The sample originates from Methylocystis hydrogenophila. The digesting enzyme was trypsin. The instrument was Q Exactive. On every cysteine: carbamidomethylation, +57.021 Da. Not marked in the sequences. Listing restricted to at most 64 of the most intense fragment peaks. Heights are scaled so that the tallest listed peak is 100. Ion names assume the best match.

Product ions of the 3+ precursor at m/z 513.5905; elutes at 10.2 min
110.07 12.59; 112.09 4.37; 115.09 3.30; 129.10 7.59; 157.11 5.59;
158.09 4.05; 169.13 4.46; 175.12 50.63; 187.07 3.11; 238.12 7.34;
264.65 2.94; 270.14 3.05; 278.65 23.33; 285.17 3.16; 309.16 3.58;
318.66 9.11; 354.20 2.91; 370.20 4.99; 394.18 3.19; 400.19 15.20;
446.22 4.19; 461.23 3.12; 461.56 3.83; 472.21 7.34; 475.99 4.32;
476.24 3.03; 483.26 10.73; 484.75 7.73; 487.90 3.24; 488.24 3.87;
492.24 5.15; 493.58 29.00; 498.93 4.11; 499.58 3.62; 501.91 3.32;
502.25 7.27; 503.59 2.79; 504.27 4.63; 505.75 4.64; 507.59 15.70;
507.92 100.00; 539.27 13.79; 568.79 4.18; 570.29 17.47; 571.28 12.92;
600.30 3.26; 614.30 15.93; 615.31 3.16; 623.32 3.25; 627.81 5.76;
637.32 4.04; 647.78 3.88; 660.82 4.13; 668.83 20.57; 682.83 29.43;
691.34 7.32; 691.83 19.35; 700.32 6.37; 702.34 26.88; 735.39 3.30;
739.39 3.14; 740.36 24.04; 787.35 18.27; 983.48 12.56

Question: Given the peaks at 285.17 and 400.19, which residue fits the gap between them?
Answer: The difference is 115.02, which corresponds to asparagine (N) with deamidation, residue mass 115.03.

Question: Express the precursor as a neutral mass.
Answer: From (m/z − 1.00728) × 3 we get 1537.750 Da.

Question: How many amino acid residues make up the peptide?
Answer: It contains 12 residues.

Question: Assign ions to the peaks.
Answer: y1 +R = 175.12, y3 +CH = 472.21, y4 +V = 571.28, y5 +E = 700.32, y6 +S = 787.35, y6^2 = 394.18, y8 +PV = 983.48, y8^2 = 492.24, y9^2 +R = 570.29, y10^2 +N(+0.98) = 627.81, y11^2 +Q = 691.83, b2 +RQ = 285.17, b3 +N(+0.98) = 400.19, b4^2 +R = 278.65, b8^2 = 484.75, b10^2 +VC = 614.30, b11^2 +H = 682.83, y1-18 = 157.11, y1-17 = 158.09, b4-17 = 539.27, b4-17^2 = 270.14, b5-17^2 = 318.66, b6-17 = 735.39, b8-17^2 = 476.24, prec-18^3 = 507.59, prec-17^3 = 507.92, immonium H = 110.07, immonium R-17 = 112.09

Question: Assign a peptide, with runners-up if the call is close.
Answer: RQN(+0.98)RPVSEVCHR
Chance of being right: 0.98
Competing matches: none